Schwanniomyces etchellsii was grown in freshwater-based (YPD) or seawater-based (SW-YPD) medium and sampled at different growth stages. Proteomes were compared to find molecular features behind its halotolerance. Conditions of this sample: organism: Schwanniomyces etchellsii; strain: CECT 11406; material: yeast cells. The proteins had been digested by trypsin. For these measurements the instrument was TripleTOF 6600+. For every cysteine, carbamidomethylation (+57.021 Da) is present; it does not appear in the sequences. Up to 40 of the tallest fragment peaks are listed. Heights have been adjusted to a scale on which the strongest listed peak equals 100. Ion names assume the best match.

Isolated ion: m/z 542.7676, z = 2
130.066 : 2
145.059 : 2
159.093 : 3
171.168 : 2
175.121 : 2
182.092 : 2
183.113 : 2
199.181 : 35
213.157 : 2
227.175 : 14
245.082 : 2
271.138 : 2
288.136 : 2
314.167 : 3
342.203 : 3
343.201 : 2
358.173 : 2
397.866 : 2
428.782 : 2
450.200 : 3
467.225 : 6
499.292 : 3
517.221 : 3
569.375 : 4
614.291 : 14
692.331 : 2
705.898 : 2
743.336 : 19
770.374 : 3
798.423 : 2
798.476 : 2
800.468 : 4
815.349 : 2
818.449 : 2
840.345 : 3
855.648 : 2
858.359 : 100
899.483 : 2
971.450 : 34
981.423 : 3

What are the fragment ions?
  175.121 y1
  467.225 y3
  614.291 y4
  743.336 y5
  858.359 y6
  971.450 y7
  227.175 b2
  342.203 b3
  450.200 y3-17
  840.345 y6-18
  199.181 a2

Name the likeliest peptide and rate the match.
ILDEFYER
Assignment confidence: near certain, 99%

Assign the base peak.
m/z 858.359 represents y6, namely the last 6 residues (DEFYER), charge 1+.